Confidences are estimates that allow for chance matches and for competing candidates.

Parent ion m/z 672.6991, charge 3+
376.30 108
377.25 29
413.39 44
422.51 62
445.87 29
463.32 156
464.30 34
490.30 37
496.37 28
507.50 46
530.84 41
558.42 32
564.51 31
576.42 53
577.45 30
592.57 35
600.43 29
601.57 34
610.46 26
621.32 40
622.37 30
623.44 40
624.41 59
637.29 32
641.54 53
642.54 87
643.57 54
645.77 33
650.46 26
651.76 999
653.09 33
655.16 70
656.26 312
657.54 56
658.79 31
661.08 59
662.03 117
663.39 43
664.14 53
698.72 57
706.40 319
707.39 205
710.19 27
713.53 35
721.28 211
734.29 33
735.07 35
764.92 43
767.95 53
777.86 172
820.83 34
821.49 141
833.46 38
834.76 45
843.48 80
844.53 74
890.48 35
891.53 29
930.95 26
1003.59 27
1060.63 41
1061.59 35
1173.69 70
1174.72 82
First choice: [TMT6plex]-EM[Oxidation]DLVGLGLHPLFSSR
Confidence in the match: 0.99
Next best: n/a
Error: +2.1 ppm
Explained intensity: 23%
Bonds covered: 9 of 15
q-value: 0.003
Organism: Homo sapiens
Fragment matches: y6 at 706.40 | b10^2 at 656.26 | y10^3 at 376.30 | y7 at 843.48 | b9 at 1173.69 | y9^2 at 507.50 | b8 at 1060.63 | b3 at 621.32 | b5 at 833.46 | b6 at 890.48 | b4 at 734.29 | y4 at 496.37 | b7 at 1003.59

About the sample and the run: Derived from Homo sapiens. The sample: run type: fraction series; strain: Jurkat; material: cells; health: T-cell acute lymphoblastic leukemia cell line; time: 4 hours; tmt channels: vehicle (DMSO) x3, ALV1 1 µM, ALV2 1 µM; fraction: 23. Digestion protease: trypsin. Setup: Orbitrap Fusion Lumos, CID. Expect fragment mass errors of up to 0.5 m/z.